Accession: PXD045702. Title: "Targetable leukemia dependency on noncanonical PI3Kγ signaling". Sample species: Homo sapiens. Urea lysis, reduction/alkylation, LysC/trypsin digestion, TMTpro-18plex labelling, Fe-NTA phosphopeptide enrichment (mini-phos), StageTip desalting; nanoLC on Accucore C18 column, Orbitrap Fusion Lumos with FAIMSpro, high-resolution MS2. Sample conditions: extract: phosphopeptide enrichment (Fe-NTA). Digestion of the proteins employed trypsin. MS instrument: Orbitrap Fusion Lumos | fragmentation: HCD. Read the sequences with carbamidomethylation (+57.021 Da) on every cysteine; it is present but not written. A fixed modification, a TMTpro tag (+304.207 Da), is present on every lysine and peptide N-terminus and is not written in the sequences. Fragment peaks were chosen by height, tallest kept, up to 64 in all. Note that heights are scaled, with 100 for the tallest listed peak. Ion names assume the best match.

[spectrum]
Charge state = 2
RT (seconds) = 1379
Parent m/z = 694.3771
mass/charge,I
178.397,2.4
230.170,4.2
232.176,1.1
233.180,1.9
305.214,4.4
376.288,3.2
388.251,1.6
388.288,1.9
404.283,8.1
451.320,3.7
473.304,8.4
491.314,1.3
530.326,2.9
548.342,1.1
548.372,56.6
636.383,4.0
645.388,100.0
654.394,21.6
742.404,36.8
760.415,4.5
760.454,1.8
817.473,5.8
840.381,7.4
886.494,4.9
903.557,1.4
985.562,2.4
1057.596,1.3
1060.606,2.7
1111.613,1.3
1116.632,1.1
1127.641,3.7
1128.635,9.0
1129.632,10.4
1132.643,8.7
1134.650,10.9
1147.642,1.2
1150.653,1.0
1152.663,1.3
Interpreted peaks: {"y1 +K": 451.320, "y2 +P": 548.372, "y4 +PD": 760.454, "y5 +G": 817.473, "b1 +V": 404.283, "b5": 840.381, "y6-98": 886.494, "b2-98": 473.304, "b3-98": 530.326, "b5-98": 742.404, "a1": 376.288, "precursor-98^2": 645.388, "cleaved tag": 305.214}
Candidate sequences: {"VS(ph)GPDPK": "99%"}
Mods: phosphorylation on S2; Theoretical neutral mass: 1386.7405 Da; Error: -0.6 ppm; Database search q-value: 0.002; Protein match: Ubiquitin-like modifier-activating enzyme 1 (UBA1, P22314); Organism: Homo sapiens; Observed mass: 1386.740 Da